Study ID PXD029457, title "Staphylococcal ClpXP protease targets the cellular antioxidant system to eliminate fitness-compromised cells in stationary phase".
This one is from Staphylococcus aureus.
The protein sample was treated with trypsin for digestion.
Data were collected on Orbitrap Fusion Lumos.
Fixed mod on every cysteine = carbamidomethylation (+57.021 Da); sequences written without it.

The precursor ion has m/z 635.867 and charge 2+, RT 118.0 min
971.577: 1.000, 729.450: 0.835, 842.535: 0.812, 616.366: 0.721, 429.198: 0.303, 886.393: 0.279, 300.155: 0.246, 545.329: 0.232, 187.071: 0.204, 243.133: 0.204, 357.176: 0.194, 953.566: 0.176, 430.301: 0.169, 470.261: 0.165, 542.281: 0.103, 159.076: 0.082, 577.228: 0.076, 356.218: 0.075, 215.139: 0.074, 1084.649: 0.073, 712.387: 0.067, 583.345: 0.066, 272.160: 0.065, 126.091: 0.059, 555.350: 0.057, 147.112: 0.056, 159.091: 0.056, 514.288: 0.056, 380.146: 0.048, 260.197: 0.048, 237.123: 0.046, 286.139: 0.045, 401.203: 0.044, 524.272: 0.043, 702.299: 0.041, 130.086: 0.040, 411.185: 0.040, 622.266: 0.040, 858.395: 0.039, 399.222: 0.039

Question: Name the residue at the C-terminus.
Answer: K, lysine.

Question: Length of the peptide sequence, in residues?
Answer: 11 amino acid residues.

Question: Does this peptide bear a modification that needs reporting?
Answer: Yes. The peptide carries the following: acetylation on K9.

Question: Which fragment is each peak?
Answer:
- y1+, 147.112
- y2+, 260.197
- y3+, 430.301
- y4+, 545.329
- y5+, 616.366
- y6+, 729.450
- y7+, 842.535
- y8+, 971.577
- y9+, 1084.649
- b2+, 187.071
- b3+, 300.155
- b4+, 429.198
- b5+, 542.281
- y1-NH3+, 130.086
- y6-H2O++, 356.218
- y8-H2O+, 953.566
- b4-H2O+, 411.185
- b5-H2O+, 524.272
- a2+, 159.076
- a3+, 272.160
- a4+, 401.203
- a5+, 514.288
- internal IE-CO, 215.139
- internal IE, 243.133
- internal DK(ac), 286.139
- internal ADK(ac), 357.176
- internal DK(ac)I, 399.222
- internal IADK(ac), 470.261
- K(ac)-NH3 immonium, 126.091

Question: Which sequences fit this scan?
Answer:
* DAIELIADK(ac)IK [90%]

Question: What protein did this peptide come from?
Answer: Glucosamine-6-phosphate isomerase (TMSFP482_17510, A0A5S9C4L5), residues 93 to 103; number of other genes with the same peptide: 5.

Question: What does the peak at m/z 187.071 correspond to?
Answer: At m/z 187.071: b2+, corresponding to the first 2 residues (DA), charge 1+.

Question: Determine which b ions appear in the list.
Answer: b2, b3, b4 and b5.